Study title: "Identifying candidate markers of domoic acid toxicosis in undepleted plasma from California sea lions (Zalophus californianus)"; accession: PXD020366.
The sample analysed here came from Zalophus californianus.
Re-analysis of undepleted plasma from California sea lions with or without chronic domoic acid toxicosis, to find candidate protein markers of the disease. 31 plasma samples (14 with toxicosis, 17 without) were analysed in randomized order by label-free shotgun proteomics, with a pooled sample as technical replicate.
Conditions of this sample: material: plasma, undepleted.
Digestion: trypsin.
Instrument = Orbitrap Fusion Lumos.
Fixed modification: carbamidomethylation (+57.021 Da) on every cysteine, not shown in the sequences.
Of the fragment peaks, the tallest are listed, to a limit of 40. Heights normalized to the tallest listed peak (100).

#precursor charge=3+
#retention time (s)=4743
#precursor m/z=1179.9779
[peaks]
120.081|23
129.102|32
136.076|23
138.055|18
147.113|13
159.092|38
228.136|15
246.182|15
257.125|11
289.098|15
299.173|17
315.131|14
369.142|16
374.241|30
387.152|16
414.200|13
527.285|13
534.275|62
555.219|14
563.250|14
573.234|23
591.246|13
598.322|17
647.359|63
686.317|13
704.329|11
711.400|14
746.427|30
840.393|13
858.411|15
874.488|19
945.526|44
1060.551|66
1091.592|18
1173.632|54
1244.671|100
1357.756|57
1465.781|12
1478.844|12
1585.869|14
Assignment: ESSTWLTAYVVKVFSLAANLIAIDAQVLCGAVK
ID confidence: 90%
Elemental formula: C162H261N39O47S | Matched intensity: 84% | Cleavages seen: 14 of 32 | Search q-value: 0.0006
Peak annotations:
- immonium F, 120.081
- y1-H2O, 129.102
- immonium Y, 136.076
- y1, 147.113
- immonium W, 159.092
- int NL, 228.136
- y2, 246.182
- int AAN, 257.125
- int CGA, 289.098
- int ANL, 299.173
- int DAQ, 315.131
- y4, 374.241
- b4-H2O, 387.152
- int DAQV, 414.200
- y5, 534.275
- a5, 563.250
- b5-H2O, 573.234
- b5, 591.246
- y6, 647.359
- b6-H2O, 686.317
- b6, 704.329
- y7, 746.427
- b8-H2O, 858.411
- y8, 874.488
- y9, 945.526
- y10, 1060.551
- y11, 1173.632
- y12, 1244.671
- y13, 1357.756